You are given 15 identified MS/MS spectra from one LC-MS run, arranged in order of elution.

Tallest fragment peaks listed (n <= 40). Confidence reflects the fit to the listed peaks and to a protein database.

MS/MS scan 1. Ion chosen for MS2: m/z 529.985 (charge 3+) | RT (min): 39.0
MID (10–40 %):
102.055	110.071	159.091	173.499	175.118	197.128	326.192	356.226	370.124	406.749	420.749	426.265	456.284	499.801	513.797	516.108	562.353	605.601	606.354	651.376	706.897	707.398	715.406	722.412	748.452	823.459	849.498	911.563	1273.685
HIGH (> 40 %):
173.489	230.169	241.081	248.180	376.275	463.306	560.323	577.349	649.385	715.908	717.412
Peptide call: [+229.1629]-GRPQATVSWK[+229.1629]
Probability correct: 99%
Other possibilities: n/a
Annotated peaks:
| m/z | ion |
|---|---|
| 159.09 | immonium W |
| 230.17 | cleaved tag |
| 326.19 | b4-NH3^2 |
| 376.28 | y1 |
| 420.75 | b6^2 |
| 426.27 | b2-NH3 |
| 513.80 | b8^2 |
| 562.35 | y2 |
| 649.39 | y3 |
| 651.38 | y9^2 |
| 722.41 | b5-NH3 |
| 748.45 | y4 |
| 823.46 | b6-NH3 |
| 849.50 | y5 |

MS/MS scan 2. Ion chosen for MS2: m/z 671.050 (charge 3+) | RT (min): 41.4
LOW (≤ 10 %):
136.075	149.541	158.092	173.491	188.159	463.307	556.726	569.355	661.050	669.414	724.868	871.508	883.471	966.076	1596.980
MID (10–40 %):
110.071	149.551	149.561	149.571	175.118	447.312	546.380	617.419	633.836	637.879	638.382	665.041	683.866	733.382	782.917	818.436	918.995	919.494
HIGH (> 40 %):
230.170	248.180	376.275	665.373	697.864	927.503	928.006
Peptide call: [+229.1629]-RGSNATSSLYQAVAK[+229.1629]
Probability correct: 90%
Other possibilities: n/a
Annotated peaks:
| m/z | ion |
|---|---|
| 136.08 | immonium Y |
| 230.17 | cleaved tag |
| 376.28 | y1 |
| 447.31 | y2 |
| 546.38 | y3 |
| 617.42 | y4 |
| 633.84 | b10^2 |
| 665.04 | precursor-H2O^3 |
| 665.37 | precursor-NH3^3 |
| 697.86 | b11^2 |
| 724.87 | b12-NH3^2 |
| 733.38 | b12^2 |
| 782.92 | b13^2 |
| 818.44 | b14^2 |

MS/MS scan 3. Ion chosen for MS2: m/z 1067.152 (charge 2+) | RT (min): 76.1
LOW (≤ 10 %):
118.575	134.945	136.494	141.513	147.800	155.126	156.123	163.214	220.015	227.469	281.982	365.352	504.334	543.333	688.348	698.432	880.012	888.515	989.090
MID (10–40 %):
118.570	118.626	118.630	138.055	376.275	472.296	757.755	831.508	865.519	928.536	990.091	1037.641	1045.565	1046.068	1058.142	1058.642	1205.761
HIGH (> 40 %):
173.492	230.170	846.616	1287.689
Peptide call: [+229.1629]-LEAQTRPFDLK[+229.1629]K[+229.1629]
Probability correct: 90%
Other possibilities: n/a
Annotated peaks:
| m/z | ion |
|---|---|
| 230.17 | cleaved tag |
| 376.28 | y1 |
| 472.30 | b2 |
| 543.33 | b3 |
| 831.51 | y10^2 |
| 846.62 | y3 |
| 928.54 | b6 |
| 1058.14 | precursor-H2O^2 |
| 1058.64 | precursor-NH3^2 |
| 1205.76 | y6 |
| 1287.69 | b9 |

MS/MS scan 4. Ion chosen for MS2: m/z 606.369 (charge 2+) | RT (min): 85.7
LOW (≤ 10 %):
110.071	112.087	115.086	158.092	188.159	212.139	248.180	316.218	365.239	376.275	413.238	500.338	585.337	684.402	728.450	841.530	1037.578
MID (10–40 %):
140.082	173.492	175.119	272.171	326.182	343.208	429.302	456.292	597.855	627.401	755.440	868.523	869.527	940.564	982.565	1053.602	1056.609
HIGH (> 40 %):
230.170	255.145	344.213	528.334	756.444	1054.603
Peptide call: [+229.1629]-NLAVELAPR
Probability correct: 99%
Other possibilities: n/a
Annotated peaks:
| m/z | ion |
|---|---|
| 112.09 | immonium R-NH3 |
| 158.09 | y1-NH3 |
| 175.12 | y1 |
| 230.17 | cleaved tag |
| 255.15 | y2-NH3 |
| 272.17 | y2 |
| 316.22 | a1 |
| 326.18 | y3-NH3 |
| 343.21 | y3 |
| 344.21 | b1 |
| 413.24 | internal LAVE |
| 429.30 | a2 |
| 456.29 | y4 |
| 500.34 | a3 |
| 528.33 | b3 |
| 585.34 | y5 |
| 597.86 | precursor-NH3^2 |
| 627.40 | b4 |
| 684.40 | y6 |
| 728.45 | a5 |
| 755.44 | y7 |
| 756.44 | b5 |
| 841.53 | a6 |
| 868.52 | y8 |
| 869.53 | b6 |
| 940.56 | b7 |

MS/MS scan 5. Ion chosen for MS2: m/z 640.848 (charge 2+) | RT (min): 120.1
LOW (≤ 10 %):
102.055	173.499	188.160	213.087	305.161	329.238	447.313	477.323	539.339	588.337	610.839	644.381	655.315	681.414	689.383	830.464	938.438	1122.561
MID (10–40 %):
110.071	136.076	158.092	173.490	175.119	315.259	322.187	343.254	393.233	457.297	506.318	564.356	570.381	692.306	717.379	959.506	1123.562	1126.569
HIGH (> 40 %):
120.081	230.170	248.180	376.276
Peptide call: [+229.1629]-LMNEIEFR
Probability correct: 98%
Other possibilities: n/a
Annotated peaks:
| m/z | ion |
|---|---|
| 102.06 | immonium E |
| 120.08 | immonium F |
| 158.09 | y1-NH3 |
| 175.12 | y1 |
| 230.17 | cleaved tag |
| 305.16 | y2-NH3 |
| 315.26 | a1 |
| 322.19 | y2 |
| 343.25 | b1 |
| 588.34 | b3 |
| 689.38 | a4 |
| 717.38 | b4 |
| 830.46 | b5 |
| 938.44 | y7 |
| 959.51 | b6 |

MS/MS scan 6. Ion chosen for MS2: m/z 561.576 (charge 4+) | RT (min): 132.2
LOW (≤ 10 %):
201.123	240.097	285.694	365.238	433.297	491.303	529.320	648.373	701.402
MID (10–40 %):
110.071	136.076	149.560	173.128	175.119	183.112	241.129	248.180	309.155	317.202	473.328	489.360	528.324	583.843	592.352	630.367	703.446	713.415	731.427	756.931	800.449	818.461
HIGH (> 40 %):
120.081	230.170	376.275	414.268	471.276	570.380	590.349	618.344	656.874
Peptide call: [+229.1629]-SPGFLSIEQLDTRPPK[+229.1629]
Probability correct: 99%
Other possibilities: n/a
Annotated peaks:
| m/z | ion |
|---|---|
| 120.08 | immonium F |
| 173.13 | internal LS-CO |
| 183.11 | internal LS-H2O |
| 201.12 | internal LS |
| 230.17 | cleaved tag |
| 285.69 | y3^2 |
| 317.20 | b1 |
| 376.28 | y1 |
| 414.27 | y5^2 |
| 471.28 | b3 |
| 473.33 | y2 |
| 528.32 | y7^2 |
| 570.38 | y3 |
| 583.84 | y8-NH3^2 |
| 590.35 | a4 |
| 592.35 | y8^2 |
| 618.34 | b4 |
| 656.87 | y9^2 |
| 713.42 | y10^2 |
| 731.43 | b5 |
| 756.93 | y11^2 |
| 800.45 | b6-H2O |
| 818.46 | b6 |

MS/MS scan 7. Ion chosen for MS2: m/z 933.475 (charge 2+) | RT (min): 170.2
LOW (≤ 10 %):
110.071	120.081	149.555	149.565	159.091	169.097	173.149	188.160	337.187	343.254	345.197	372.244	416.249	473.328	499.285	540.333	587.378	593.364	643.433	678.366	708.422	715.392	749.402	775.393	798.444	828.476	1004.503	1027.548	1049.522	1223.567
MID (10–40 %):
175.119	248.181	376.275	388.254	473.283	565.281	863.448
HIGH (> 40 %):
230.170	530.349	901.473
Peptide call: [+229.1629]-WM[+15.9949]FETQPLDQLGR
Probability correct: 90%
Other possibilities: n/a
Annotated peaks:
| m/z | ion |
|---|---|
| 120.08 | immonium F |
| 159.09 | immonium W |
| 175.12 | y1 |
| 230.17 | cleaved tag |
| 388.25 | a1 |
| 416.25 | b1 |
| 473.28 | y4 |
| 499.29 | b2-CH4SO |
| 775.39 | b4-CH4SO |
| 798.44 | y7 |
| 901.47 | precursor-CH4SO^2 |
| 1004.50 | b6-CH4SO |
| 1027.55 | y9 |

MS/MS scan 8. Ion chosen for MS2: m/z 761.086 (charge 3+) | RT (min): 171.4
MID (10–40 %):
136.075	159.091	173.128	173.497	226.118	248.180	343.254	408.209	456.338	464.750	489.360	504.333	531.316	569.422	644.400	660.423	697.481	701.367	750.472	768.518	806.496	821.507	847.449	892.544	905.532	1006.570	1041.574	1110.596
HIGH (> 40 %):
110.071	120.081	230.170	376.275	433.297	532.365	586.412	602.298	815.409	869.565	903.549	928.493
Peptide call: [+229.1629]-DEQVNLLSFTGSTQVGK[+229.1629]
Probability correct: 99%
Other possibilities: n/a
Annotated peaks:
| m/z | ion |
|---|---|
| 120.08 | immonium F |
| 230.17 | cleaved tag |
| 376.28 | y1 |
| 433.30 | y2 |
| 532.37 | y3 |
| 602.30 | b3 |
| 660.42 | y4 |
| 701.37 | b4 |
| 815.41 | b5 |
| 905.53 | y7 |
| 928.49 | b6 |
| 1006.57 | y8 |
| 1041.57 | b7 |
| 1110.60 | b8-H2O |
Another precursor seems to contribute: [+229.1629]-LLLQATPQFHPGYPLK[+229.1629] (3+, m/z 761.12): b2 456.34, y2 489.36, b3 569.42, y3 586.41, b4 697.48, b5 768.52, y5 806.50, b6 869.57, y6 903.55

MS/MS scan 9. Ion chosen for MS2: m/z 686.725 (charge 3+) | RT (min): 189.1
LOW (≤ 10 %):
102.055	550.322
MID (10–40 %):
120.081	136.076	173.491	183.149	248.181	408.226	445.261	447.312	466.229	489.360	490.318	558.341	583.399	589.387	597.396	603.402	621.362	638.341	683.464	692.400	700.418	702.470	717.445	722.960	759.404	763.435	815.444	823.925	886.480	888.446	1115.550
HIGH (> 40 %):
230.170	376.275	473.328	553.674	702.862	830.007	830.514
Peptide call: [+229.1629]-NTLQEANDILNNLK[+229.1629]
Probability correct: 99%
Other possibilities: n/a
Annotated peaks:
| m/z | ion |
|---|---|
| 102.06 | immonium E |
| 230.17 | cleaved tag |
| 376.28 | y1 |
| 445.26 | b2 |
| 489.36 | y2 |
| 558.34 | b3 |
| 603.40 | y3 |
| 700.42 | y4-NH3 |
| 717.45 | y4 |
| 815.44 | b5 |
| 886.48 | b6 |
| 1115.55 | b8 |

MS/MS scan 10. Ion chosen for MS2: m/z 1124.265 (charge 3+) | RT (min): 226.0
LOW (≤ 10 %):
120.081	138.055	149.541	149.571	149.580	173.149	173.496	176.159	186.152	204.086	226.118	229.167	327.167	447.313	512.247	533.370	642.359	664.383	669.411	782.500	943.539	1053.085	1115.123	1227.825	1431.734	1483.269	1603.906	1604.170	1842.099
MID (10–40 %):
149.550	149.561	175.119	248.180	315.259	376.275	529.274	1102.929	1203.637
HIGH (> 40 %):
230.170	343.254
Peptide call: [+229.1629]-LPASALLGEENK[+229.1629]GFYYLM[+15.9949]QELPQER
Probability correct: 90%
Other possibilities: n/a
Annotated peaks:
| m/z | ion |
|---|---|
| 120.08 | immonium F |
| 175.12 | y1 |
| 230.17 | cleaved tag |
| 315.26 | a1 |
| 327.17 | internal PASA |
| 343.25 | b1 |
| 512.25 | y4-NH3 |
| 529.27 | y4 |
| 642.36 | y5 |
| 669.41 | b5 |
| 782.50 | b6 |
| 943.54 | b14^2 |
| 1102.93 | precursor-CH4SO^3 |

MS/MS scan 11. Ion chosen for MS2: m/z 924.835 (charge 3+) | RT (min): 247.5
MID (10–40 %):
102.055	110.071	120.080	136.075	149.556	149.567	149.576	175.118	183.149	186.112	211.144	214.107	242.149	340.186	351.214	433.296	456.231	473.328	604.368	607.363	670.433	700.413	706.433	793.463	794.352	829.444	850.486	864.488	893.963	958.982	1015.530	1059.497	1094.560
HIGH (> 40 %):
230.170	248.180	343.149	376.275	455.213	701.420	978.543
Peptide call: [+229.1629]-TYLVSGQPLEDIVTYYPPMK[+229.1629]
Probability correct: 90%
Other possibilities: n/a
Annotated peaks:
| m/z | ion |
|---|---|
| 102.06 | immonium E |
| 136.08 | immonium Y |
| 230.17 | cleaved tag |
| 340.19 | internal PLE |
| 351.21 | y4^2 |
| 376.28 | y1 |
| 455.21 | internal PLED |
| 604.37 | y3 |
| 607.36 | b3 |
| 701.42 | y4 |
| 706.43 | b4 |
| 793.46 | b5 |
| 850.49 | b6 |
| 864.49 | y5 |
| 978.54 | b7 |

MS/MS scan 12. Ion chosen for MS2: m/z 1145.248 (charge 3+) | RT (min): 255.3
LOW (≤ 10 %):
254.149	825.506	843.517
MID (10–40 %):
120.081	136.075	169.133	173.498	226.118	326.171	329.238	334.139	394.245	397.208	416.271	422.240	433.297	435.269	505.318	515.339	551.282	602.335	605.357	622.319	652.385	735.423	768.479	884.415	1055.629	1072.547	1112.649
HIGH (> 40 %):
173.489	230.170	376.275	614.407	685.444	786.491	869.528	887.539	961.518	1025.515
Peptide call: [+229.1629]-VSVVATTPAGPVEAFDFAEYQPEM[+15.9949]FEK[+229.1629]
Probability correct: 99%
Other possibilities: n/a
Annotated peaks:
| m/z | ion |
|---|---|
| 120.08 | immonium F |
| 136.08 | immonium Y |
| 226.12 | internal QP |
| 230.17 | cleaved tag |
| 254.15 | internal GPV |
| 326.17 | internal PVE |
| 329.24 | b1 |
| 334.14 | internal AFD |
| 376.28 | y1 |
| 397.21 | internal PVEA |
| 416.27 | b2 |
| 422.24 | internal PAGPV |
| 505.32 | y2 |
| 515.34 | b3 |
| 551.28 | internal PAGPVE |
| 614.41 | b4 |
| 652.39 | y3 |
| 685.44 | b5 |
| 735.42 | y4-CH4SO |
| 768.48 | b6-H2O |
| 786.49 | b6 |
| 869.53 | b7-H2O |
| 887.54 | b7 |
| 961.52 | y6-CH4SO |
| 1025.52 | y6 |
| 1055.63 | b9 |
| 1112.65 | b10 |

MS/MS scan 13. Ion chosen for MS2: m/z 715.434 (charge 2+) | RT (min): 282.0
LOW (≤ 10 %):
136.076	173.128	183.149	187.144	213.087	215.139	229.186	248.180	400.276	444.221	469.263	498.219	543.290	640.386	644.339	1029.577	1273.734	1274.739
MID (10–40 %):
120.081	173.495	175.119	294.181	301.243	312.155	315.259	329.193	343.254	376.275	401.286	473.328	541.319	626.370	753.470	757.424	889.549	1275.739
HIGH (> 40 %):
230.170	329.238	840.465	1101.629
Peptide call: [+229.1629]-VPDVIFELLR
Probability correct: 99%
Other possibilities: n/a
Annotated peaks:
| m/z | ion |
|---|---|
| 120.08 | immonium F |
| 175.12 | y1 |
| 230.17 | cleaved tag |
| 301.24 | a1 |
| 312.16 | internal PDV |
| 329.24 | b1 |
| 401.29 | y3 |
| 541.32 | b3 |
| 640.39 | b4 |
| 753.47 | b5 |
| 889.55 | y7 |
| 1029.58 | b7 |
| 1101.63 | y9 |

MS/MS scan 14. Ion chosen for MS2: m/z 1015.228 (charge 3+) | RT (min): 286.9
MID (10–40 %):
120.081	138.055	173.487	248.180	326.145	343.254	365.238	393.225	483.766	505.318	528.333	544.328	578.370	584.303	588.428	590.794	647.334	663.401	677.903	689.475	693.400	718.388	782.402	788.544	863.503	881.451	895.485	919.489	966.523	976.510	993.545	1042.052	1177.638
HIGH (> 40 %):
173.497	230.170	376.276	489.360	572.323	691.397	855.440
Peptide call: [+229.1629]-DGGIPADPNNIFLSTGASDAIVTVLK[+229.1629]
Probability correct: 90%
Other possibilities: n/a
Annotated peaks:
| m/z | ion |
|---|---|
| 120.08 | immonium F |
| 230.17 | cleaved tag |
| 326.15 | internal PNN |
| 376.28 | y1 |
| 489.36 | y2 |
| 544.33 | a4 |
| 572.32 | b4 |
| 588.43 | y3 |
| 689.48 | y4 |
| 788.54 | y5 |
| 855.44 | b7 |

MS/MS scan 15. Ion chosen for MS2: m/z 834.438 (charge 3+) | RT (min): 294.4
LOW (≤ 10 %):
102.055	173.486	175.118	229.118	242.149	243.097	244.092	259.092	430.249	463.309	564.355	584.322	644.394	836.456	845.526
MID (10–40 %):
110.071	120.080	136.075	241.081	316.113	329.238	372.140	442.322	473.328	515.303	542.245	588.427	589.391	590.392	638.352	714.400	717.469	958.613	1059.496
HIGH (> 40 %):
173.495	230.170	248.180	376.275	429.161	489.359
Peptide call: [+42.0106]-AEEGITAGGVM[+15.9949]DVNTALPEVLK[+229.1629]
Probability correct: 90%
Other possibilities: n/a
Annotated peaks:
| m/z | ion |
|---|---|
| 102.06 | immonium E |
| 230.17 | cleaved tag |
| 243.10 | b2 |
| 316.11 | internal EEG |
| 372.14 | b3 |
| 376.28 | y1 |
| 429.16 | b4 |
| 489.36 | y2 |
| 542.25 | b5 |
| 588.43 | y3 |
| 717.47 | y4 |

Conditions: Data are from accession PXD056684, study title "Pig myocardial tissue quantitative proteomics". This one is from Sus scrofa domesticus. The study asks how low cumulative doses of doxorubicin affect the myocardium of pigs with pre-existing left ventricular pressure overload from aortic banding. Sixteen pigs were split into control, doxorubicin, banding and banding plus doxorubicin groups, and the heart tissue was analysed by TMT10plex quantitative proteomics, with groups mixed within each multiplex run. The sample: strain: Large White; material: myocardial tissue. enzyme=trypsin. Recorded with HCD fragmentation (instrument: Orbitrap Fusion).